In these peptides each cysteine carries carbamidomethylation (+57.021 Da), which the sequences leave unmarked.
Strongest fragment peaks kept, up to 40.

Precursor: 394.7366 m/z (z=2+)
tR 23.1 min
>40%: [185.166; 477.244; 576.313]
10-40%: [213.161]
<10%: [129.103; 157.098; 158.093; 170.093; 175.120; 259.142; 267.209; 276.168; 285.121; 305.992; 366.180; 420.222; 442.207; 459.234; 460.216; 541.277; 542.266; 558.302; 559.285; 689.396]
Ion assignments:
  175.120 y1
  276.168 y2
  420.222 y4
  477.244 y5
  576.313 y6
  689.396 y7
  213.161 b2
  158.093 y1-NH3
  259.142 y2-NH3
  459.234 y5-H2O
  460.216 y5-NH3
  558.302 y6-H2O
  559.285 y6-NH3
  185.166 a2
  129.103 int(VG-CO)
  157.098 int(VG)
Best hit: VLVGGSTR 99%
Modified residues: none
Precursor error: +4.4 ppm
Intensity explained: 96%
Measured neutral mass: 787.459 Da

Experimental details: Material from Homo sapiens was analysed. Which fragmentation method? HCD.